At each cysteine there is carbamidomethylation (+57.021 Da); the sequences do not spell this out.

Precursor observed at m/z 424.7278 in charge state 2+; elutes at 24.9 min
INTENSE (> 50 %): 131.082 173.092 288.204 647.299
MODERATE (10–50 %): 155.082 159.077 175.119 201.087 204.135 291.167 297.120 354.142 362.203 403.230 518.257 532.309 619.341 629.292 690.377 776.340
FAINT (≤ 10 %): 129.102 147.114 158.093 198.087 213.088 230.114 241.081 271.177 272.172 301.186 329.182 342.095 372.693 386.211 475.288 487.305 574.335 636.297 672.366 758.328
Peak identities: 131.08 [a2], 690.38 [y8], 159.08 [b2], 619.34 [y7], 291.17 [y3], 532.31 [y6], 362.20 [y4], 204.14 [y2], 129.10 [y1-H2O], 230.11 [b3], 672.37 [y8-H2O], 329.18 [internal ASGL], 147.11 [y1], 475.29 [y5]
Proposed peptide: SAASGLASGK
Confidence: almost certain, 99%
Modified residues: none | Elemental formula: C34H61N11O14 | Calculated mass: 847.4399 Da | Share of listed intensity explained: 37% | Cleavages seen: 8 of 9 | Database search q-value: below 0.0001 | Organism: Mycobacterium tuberculosis | Neutral mass: 847.441 Da | Order taken from the database: S1-A2
Apparently also in the isolation window: AEEDDLR (2+), giving 175.12 [y1], 201.09 [b2], 288.20 [y2], 403.23 [y3], 518.26 [y4], 647.30 [y5], 776.34 [y6]

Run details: The sample material stems from Mycobacterium tuberculosis H37Rv. Digestion: trypsin. The experiment used Orbitrap Eclipse as its mass spectrometer.